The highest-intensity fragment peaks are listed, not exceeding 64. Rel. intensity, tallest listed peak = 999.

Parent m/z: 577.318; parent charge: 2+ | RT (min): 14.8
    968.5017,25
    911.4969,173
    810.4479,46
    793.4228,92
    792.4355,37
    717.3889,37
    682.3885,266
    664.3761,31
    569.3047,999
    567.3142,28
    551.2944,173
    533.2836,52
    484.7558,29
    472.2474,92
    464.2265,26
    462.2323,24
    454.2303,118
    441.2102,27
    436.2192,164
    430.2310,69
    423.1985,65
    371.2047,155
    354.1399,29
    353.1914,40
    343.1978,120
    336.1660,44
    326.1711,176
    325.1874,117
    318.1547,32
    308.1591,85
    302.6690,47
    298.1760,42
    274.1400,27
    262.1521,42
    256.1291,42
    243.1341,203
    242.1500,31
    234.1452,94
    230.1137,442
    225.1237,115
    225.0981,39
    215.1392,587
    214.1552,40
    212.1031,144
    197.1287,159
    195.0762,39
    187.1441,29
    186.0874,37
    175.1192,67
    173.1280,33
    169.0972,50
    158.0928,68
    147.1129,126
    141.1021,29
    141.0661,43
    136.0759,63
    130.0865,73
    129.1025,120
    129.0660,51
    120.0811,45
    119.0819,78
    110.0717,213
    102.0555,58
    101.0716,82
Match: ELTQIPTHSK - very high, 99%
Modified residues: none; Monoisotopic mass: 1152.6139 Da; Observed mass: 1152.621 Da
What each peak is:
569.30 → y5+
215.14 → a2+
230.11 → internal-TQ
110.07 → immonium H
243.13 → b2+
326.17 → b3-H2O+
911.50 → y8+
551.29 → y5-H2O+
371.20 → y3+
212.10 → internal-TQ-H2O
147.11 → y1+
343.20 → internal-LTQ
129.10 → y1-H2O+
454.23 → b4-H2O+
325.19 → internal-LTQ-H2O
225.12 → b2-H2O+
234.15 → y2+
793.42 → y7-NH3+
101.07 → immonium Q
130.09 → y1-NH3+
423.20 → internal-PTHS
102.06 → a1+
810.45 → y7+
336.17 → internal-PTH
353.19 → y3-H2O+
214.16 → internal-QI-CO
225.10 → internal-HS
792.44 → y7-H2O+
318.15 → internal-PTH-H2O
242.15 → internal-QI
567.31 → b5-H2O+

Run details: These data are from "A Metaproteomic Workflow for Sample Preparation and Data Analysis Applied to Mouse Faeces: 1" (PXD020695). Conditions of this sample: organism: mouse gut metagenome; material: faeces. For digestion, trypsin was used. Fragmentation: HCD; instrument: Q Exactive HF.